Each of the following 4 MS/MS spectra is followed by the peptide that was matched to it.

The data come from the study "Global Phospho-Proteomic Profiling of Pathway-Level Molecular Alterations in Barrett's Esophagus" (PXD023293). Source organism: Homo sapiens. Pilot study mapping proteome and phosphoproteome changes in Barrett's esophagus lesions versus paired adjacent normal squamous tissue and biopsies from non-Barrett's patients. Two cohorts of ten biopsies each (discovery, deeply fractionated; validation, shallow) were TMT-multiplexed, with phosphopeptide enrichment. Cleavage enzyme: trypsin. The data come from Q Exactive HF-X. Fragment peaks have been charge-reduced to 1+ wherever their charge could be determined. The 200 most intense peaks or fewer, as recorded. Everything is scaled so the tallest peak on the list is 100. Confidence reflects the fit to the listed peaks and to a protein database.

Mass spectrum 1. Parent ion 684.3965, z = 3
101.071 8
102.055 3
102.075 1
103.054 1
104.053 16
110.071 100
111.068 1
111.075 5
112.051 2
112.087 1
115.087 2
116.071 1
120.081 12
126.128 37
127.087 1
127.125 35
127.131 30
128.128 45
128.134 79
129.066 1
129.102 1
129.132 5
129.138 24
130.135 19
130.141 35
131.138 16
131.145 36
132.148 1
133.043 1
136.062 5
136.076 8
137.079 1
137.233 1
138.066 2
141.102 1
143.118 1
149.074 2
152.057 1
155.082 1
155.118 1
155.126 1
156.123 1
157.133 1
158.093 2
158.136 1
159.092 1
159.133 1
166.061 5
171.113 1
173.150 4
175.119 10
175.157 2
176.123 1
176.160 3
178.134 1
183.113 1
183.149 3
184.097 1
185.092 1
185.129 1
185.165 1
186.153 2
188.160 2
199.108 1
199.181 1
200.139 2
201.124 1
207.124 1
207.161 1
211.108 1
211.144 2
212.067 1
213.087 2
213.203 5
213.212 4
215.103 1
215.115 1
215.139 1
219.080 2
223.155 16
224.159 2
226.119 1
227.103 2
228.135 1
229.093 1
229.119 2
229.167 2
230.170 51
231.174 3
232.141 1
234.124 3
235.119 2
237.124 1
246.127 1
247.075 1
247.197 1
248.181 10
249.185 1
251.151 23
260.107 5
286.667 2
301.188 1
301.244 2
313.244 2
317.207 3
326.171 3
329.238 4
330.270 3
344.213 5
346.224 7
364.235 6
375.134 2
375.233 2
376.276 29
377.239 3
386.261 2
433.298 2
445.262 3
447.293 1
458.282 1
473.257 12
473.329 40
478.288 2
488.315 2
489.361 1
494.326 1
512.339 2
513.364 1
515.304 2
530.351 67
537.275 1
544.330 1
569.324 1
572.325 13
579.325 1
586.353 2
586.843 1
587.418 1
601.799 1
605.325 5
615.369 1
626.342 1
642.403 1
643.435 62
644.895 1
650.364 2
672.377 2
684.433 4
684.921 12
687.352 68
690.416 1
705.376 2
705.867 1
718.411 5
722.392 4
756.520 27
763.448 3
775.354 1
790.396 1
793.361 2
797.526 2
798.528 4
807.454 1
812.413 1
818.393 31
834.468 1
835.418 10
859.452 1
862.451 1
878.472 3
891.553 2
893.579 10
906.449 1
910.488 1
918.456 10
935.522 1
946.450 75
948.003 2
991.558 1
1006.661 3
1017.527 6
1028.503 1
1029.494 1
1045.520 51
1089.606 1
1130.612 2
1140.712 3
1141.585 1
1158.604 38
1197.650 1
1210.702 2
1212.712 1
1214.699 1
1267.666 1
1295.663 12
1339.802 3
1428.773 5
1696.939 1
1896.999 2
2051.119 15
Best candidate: (tmt)-NEVDMQVLHLLGPK(tmt)
Estimated confidence: 99%
Intensity explained: 80%
Peak annotations: 110.071 Imm-H; 128.134 tag reporter; 946.450 b6; 687.352 b4; 530.351 y3; 643.435 y4; 1045.520 b7; 230.170 whole tag; 128.128 tag reporter; 473.329 y2; 1158.604 b8; 126.128 tag reporter; 131.145 tag reporter; 130.141 tag reporter; 127.125 tag reporter; 818.393 b5; 127.131 tag reporter; 376.276 y1; 756.520 y5; 129.138 tag reporter; 251.151 int LH; 130.135 tag reporter; 223.155 int LH-CO; 104.053 Imm-M; 131.138 tag reporter; 572.325 b3; 473.257 b2; 1295.663 b9; 918.456 a6; 893.579 y6; 101.071 Imm-Q; 364.235 int LHL; 1017.527 a7; 260.107 int MQ; 129.132 tag reporter; 344.213 b1; 111.075 Imm-H M+1; 102.055 Imm-E; 231.174 whole tag M+1; 1006.661 y7; 445.262 a2; 512.339 y3-H2O; 219.080 int DM-CO; 200.139 int QV-CO; 224.159 int LH-CO M+1; 1130.612 a8; 375.134 int DMQ; 229.119 int EV; 201.124 int EV-CO; 132.148 tag reporter M+1; 247.075 int DM; 544.330 a3; 1141.585 b8-NH3; 1028.503 b7-NH3; 447.293 y6++; 228.135 int QV; 1267.666 a9; 127.087 int GP-CO; 155.082 int GP; 211.108 int EV-H2O; 102.075 Imm-Q M+1; 171.113 int LG; 143.118 int LG-CO; 790.396 a5; 215.103 int VD

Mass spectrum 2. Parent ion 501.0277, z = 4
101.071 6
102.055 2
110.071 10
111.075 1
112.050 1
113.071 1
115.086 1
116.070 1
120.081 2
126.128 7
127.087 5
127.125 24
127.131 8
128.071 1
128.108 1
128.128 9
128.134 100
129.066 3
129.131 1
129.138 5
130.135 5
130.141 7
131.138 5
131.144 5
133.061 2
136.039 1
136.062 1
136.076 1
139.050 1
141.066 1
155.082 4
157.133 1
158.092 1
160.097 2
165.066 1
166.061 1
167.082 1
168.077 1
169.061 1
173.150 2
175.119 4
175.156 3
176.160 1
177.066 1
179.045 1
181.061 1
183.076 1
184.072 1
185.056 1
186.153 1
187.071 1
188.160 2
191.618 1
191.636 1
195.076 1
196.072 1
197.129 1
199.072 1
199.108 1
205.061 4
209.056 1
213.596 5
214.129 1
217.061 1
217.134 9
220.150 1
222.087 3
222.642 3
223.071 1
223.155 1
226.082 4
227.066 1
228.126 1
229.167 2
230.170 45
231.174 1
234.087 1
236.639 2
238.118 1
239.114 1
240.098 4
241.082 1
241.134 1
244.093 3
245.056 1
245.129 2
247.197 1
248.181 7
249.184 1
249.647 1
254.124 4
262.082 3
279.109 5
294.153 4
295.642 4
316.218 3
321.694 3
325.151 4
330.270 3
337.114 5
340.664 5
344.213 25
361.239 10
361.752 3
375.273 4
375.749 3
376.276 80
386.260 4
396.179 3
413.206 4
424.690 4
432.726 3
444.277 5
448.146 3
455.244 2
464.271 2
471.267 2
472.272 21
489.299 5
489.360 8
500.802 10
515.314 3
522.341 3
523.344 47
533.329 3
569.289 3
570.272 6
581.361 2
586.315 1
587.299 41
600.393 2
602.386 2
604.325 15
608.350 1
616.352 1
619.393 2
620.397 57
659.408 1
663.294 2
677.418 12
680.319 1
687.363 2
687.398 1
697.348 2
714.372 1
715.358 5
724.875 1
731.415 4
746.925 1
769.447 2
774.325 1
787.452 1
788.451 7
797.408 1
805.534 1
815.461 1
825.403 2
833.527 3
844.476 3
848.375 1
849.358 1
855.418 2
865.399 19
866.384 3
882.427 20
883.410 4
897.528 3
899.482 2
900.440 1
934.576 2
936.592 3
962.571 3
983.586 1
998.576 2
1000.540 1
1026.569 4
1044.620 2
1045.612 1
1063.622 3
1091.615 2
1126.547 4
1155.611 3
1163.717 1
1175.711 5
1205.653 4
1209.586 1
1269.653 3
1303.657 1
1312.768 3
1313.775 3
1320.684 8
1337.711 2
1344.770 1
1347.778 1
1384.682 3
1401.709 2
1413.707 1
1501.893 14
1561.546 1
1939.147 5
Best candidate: (tmt)-K(tmt)YM(ox)EENDQLK(tmt)
Estimated confidence: 99%
Intensity explained: 37%
Peak annotations: 128.134 tag reporter; 376.276 y1; 230.170 whole tag; 127.125 tag reporter; 128.128 tag reporter; 127.131 tag reporter; 489.360 y2; 1320.684 b7-CH4SO; 126.128 tag reporter; 130.141 tag reporter; 101.071 Imm-Q; 129.138 tag reporter; 131.138 tag reporter; 131.144 tag reporter; 130.135 tag reporter; 1205.653 b6-CH4SO; 1026.569 b4; 897.528 b3; 1384.682 b7; 375.749 b2++; 962.571 b4-CH4SO; 1269.653 b6; 833.527 b3-CH4SO; 1155.611 b5; 600.393 y3-NH3; 1091.615 b5-CH4SO; 998.576 a4; 102.055 Imm-E; 231.174 whole tag M+1; 129.131 tag reporter; 136.076 Imm-Y

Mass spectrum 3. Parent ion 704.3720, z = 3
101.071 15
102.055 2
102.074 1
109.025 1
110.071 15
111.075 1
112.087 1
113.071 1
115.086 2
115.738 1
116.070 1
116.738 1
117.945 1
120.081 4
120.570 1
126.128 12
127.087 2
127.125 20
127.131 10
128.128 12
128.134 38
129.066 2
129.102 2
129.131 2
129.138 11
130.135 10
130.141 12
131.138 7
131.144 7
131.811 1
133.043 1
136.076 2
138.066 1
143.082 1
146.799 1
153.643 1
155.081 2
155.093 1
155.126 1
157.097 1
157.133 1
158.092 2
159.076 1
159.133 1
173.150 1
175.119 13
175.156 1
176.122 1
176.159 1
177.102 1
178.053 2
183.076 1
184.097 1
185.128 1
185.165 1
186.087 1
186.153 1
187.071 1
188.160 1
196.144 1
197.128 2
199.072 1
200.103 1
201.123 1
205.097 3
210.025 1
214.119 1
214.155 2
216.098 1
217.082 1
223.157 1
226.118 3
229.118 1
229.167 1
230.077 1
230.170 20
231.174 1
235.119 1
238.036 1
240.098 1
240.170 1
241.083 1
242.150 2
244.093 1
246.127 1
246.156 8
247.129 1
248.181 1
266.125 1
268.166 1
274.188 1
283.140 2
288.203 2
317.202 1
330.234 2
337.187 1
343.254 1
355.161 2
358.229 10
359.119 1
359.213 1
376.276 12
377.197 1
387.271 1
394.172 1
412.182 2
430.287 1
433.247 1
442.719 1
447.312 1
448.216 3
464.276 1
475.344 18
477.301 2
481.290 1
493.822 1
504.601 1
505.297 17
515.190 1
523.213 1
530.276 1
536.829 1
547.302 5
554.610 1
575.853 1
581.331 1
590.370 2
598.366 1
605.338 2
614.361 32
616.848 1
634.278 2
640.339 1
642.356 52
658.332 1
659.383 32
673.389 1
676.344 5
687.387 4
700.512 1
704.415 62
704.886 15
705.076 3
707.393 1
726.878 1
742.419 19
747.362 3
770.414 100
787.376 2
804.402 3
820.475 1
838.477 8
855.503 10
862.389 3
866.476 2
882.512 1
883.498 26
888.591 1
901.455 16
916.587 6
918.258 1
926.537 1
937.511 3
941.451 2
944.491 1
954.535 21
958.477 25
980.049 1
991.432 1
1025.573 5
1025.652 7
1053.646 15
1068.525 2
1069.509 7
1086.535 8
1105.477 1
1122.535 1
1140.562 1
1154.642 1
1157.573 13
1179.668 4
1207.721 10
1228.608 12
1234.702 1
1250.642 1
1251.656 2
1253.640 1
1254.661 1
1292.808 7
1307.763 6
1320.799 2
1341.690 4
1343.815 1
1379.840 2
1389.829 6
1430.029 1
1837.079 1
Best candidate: (tmt)-QFHQLAAQGPQEC(cam)LVR
Estimated confidence: 99%
Intensity explained: 67%
Peak annotations: 770.414 b4; 642.356 b3; 128.134 tag reporter; 614.361 a3; 883.498 b5; 958.477 y8; 954.535 b6; 230.170 whole tag; 127.125 tag reporter; 742.419 a4; 505.297 b2; 901.455 y7; 101.071 Imm-Q; 110.071 Imm-H; 175.119 y1; 1157.573 y10; 130.141 tag reporter; 1228.608 y11; 128.128 tag reporter; 126.128 tag reporter; 129.138 tag reporter; 358.229 b1; 127.131 tag reporter; 855.503 a5; 130.135 tag reporter; 1086.535 y9; 1069.509 y9-NH3; 131.144 tag reporter; 131.138 tag reporter; 547.302 y4; 676.344 y5; 1025.573 b7; 1341.690 y12; 120.081 Imm-F; 804.402 y6; 226.118 int PQ; 937.511 b6-NH3; 866.476 b5-NH3; 155.081 int GP; 115.086 int AA-CO; 127.087 int GP-CO; 412.182 int GPQE; 158.092 y1-NH3; 787.376 y6-NH3; 477.301 a2; 1068.525 y9-H2O; 355.161 int PQE; 214.155 int QL-CO; 129.131 tag reporter; 242.150 int QL; 283.140 int QGP; 330.234 a1; 102.055 Imm-E; 941.451 y8-NH3; 111.075 Imm-H M+1; 231.174 whole tag M+1; 274.188 y2; 112.087 Imm-R-NH3; 133.043 Imm-C(cam); 185.128 int LA; 387.271 y3; 433.247 b5-H2O++; 176.122 y1 M+1; 515.190 int PQEC(cam); 143.082 int AA; 266.125 int HQ; 377.197 b4-NH3++; 658.332 y5-H2O; 200.103 int AQ; 102.074 Imm-Q M+1; 186.087 int QG; 530.276 y4-NH3; 442.719 y7-NH3++; 157.133 int LA-CO; 926.537 a6

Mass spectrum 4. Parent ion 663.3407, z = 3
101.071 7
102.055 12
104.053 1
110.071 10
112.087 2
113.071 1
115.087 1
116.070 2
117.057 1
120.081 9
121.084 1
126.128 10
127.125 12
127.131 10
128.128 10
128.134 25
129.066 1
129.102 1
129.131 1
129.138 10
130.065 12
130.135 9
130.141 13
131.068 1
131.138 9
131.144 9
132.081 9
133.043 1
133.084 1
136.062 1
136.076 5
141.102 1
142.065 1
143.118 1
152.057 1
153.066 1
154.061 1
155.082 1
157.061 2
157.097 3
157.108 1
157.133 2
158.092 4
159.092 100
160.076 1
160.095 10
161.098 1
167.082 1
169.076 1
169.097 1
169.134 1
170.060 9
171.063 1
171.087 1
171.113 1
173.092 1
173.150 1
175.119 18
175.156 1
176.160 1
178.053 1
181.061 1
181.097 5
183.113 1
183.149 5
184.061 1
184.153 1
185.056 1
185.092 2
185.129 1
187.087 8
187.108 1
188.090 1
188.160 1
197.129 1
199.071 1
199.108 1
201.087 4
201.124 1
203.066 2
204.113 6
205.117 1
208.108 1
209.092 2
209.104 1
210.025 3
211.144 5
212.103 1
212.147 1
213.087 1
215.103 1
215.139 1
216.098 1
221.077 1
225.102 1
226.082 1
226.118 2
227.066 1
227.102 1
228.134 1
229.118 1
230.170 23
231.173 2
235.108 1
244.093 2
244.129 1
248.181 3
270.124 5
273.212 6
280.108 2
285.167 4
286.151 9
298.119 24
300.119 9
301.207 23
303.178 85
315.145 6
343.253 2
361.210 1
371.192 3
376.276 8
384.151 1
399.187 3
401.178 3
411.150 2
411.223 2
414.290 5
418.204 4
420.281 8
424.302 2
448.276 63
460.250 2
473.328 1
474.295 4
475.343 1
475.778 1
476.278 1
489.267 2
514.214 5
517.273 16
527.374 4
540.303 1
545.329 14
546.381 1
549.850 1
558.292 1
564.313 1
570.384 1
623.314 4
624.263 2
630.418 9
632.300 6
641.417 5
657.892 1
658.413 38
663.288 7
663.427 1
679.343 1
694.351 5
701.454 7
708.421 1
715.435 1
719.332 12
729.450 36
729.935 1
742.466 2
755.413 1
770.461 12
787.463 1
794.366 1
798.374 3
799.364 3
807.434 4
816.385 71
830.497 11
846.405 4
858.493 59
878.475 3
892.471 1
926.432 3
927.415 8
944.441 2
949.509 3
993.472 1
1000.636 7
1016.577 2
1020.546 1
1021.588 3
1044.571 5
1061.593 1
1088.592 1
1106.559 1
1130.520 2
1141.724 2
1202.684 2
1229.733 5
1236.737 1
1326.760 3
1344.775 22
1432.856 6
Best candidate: (tmt)-AFPLAEWQPSDVDQR
Estimated confidence: 99%
Intensity explained: 74%
Peak annotations: 159.092 Imm-W; 303.178 y2; 816.385 y7; 448.276 b2; 858.493 b6; 658.413 b4; 729.450 b5; 128.134 tag reporter; 301.207 b1; 230.170 whole tag; 175.119 y1; 517.273 y4; 545.329 b3; 130.141 tag reporter; 719.332 y6; 127.125 tag reporter; 102.055 Imm-E; 830.497 a6; 160.095 Imm-W M+1; 129.138 tag reporter; 128.128 tag reporter; 126.128 tag reporter; 127.131 tag reporter; 131.138 tag reporter; 130.135 tag reporter; 120.081 Imm-F; 131.144 tag reporter; 630.418 a4; 286.151 y2-NH3; 300.119 int PSD; 927.415 y8-NH3; 420.281 a2; 101.071 Imm-Q; 701.454 a5; 315.145 int WQ; 632.300 y5; 273.212 a1; 1044.571 b7; 514.214 int PSDVD; 183.149 int PL-CO; 211.144 int PL; 201.087 int AE; 418.204 y3; 285.167 y2-H2O; 158.092 y1-NH3; 926.432 y8-H2O; 799.364 y7-NH3; 157.097 int PS-CO; 401.178 y3-NH3; 798.374 y7-H2O; 399.187 int PSDV; 185.092 int PS; 944.441 y8; 112.087 Imm-R-NH3; 244.093 int DQ; 411.223 int PLAE; 1016.577 a7; 1130.520 y9; 226.118 int QP; 231.173 whole tag M+1; 203.066 int SD; 157.133 int LA-CO; 129.131 tag reporter; 187.108 int DV-CO; 212.147 int PL M+1; 167.082 int PS-H2O; 173.092 int AE-CO; 215.103 int DV; 157.108 y1-H2O; 184.153 int PL-CO M+1; 216.098 int DQ-CO; 185.129 int LA; 185.056 int SD-H2O; 121.084 Imm-F M+1; 161.098 Imm-W M+2